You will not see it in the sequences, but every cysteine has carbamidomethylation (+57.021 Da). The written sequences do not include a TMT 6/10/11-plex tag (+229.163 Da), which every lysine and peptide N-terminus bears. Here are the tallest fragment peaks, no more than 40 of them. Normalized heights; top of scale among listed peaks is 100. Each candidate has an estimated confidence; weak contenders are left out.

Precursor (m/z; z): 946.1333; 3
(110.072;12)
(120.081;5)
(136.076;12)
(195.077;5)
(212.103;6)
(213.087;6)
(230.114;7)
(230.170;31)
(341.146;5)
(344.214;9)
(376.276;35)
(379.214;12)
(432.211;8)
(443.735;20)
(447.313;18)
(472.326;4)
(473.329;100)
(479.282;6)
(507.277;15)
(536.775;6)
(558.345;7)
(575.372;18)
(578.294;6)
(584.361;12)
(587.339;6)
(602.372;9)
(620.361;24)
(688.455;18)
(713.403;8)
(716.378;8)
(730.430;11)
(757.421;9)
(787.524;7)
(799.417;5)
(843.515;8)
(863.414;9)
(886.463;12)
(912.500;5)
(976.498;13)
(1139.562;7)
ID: NYLHEWTCM(ox)PDQNDVIQAK, 99%
Elemental formula: C118[13C]8H192N30[15N]2O38S2 | Explained intensity: 55% | Cleavages seen: 11 of 18 | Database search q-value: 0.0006 | Protein: Nebulin (Neb, A0A571BF58) | Protein positions: 4807-4825 | Taxon: Mus musculus | Precursor neutral mass: 2835.378 Da | Order not shown by the fragments: T7-D14
Fragment annotation:
  110.072 immonium H
  136.076 immonium Y
  213.087 int PD
  230.170 tag ion
  341.146 int PDQ
  344.214 b1+
  376.276 y1+
  379.214 b4++
  443.735 b5++
  447.313 y2+
  479.282 a2+
  507.277 b2+
  536.775 b6++
  558.345 y3-NH3+
  575.372 y3+
  578.294 b7-H2O++
  620.361 b3+
  688.455 y4+
  757.421 b4+
  787.524 y5+
  886.463 b5+

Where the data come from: Species sampled: Mus musculus. Cleavage enzyme: trypsin. The fragmentation method was HCD, and the measurements were made on Q Exactive.